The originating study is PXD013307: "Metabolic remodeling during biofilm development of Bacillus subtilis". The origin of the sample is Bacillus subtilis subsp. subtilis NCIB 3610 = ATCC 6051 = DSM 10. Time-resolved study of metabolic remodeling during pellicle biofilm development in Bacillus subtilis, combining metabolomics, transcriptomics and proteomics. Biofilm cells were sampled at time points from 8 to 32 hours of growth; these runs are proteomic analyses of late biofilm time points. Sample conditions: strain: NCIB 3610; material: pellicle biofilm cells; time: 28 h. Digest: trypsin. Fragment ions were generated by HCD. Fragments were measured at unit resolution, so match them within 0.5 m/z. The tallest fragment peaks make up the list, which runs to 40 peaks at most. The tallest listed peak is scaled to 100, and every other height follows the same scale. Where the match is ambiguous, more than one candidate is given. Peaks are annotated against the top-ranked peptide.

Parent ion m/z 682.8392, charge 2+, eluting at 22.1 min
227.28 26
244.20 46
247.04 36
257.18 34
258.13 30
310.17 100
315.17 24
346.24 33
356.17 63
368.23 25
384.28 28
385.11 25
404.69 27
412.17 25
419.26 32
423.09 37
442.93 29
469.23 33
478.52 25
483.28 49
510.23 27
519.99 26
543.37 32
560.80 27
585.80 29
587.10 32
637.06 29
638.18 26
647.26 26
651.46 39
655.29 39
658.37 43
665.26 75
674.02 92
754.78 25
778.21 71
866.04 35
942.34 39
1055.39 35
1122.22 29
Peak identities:
* 310.17 = y2 +YK
* 423.09 = y3 +I
* 778.21 = y6 +PEE
* 244.20 = b2 +KD
* 315.17 = b3 +A
* 587.10 = b6 +NAS
* 942.34 = b9 +PEE
* 1055.39 = b10 +I
* 412.17 = b4-NH3
* 674.02 = precursor-H2O²⁺
Suggested sequence: KDANASPEEIYK (confidence 99%)
Mods: none
Formula: C59H93N15O22
Calculated mass: 1363.6620 Da
Intensity explained: 33%
Cleavages seen: 5 of 11
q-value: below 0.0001
Precursor neutral mass: 1363.664 Da
Order not shown by the fragments: K1-D2, N4-S6, P7-E9, Y11-K12